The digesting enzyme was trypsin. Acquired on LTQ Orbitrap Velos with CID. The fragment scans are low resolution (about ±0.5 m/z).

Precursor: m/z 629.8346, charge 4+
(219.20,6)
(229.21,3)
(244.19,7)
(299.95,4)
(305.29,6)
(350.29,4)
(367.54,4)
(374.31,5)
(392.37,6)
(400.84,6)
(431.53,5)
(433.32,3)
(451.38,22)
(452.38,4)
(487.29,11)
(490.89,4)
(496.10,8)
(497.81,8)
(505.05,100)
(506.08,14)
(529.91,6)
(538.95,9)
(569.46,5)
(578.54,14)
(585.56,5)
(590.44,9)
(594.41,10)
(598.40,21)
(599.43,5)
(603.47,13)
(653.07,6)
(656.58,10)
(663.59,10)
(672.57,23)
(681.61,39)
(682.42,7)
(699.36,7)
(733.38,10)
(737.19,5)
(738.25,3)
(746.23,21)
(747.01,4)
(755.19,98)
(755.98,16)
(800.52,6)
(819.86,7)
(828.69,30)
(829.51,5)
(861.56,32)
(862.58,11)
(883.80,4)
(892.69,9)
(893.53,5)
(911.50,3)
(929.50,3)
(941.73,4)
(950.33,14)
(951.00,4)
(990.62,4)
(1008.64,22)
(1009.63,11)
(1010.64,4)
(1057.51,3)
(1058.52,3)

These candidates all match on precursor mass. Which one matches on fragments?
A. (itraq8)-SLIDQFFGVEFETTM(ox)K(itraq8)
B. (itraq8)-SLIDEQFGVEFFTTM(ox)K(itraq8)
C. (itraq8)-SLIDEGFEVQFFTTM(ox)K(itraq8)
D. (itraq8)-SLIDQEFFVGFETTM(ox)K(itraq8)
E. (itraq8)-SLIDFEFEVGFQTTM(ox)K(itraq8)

Answer: A

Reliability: 99%
Matched peaks: 350.29 y3(2+), 392.37 b1, 400.84 y4(2+), 433.32 y1-H2O, 451.38 y1, 452.38 y1 M+1, 487.29 b2-H2O, 505.05 b6(2+), 538.95 y6(2+), 578.54 b7(2+), 590.44 a3, 598.40 y2, 599.43 y2 M+1, 603.47 y7(2+), 653.07 y8(2+), 656.58 b9(2+), 672.57 y9-H2O(2+), 681.61 y9(2+), 699.36 y3, 733.38 b4, 755.19 y10(2+), 800.52 y4, 828.69 y11(2+), 861.56 b5, 862.58 b5 M+1, 892.69 y12(2+), 911.50 y5-H2O, 929.50 y5, 950.33 y13(2+), 990.62 b6-H2O, 1008.64 b6, 1009.63 b6 M+1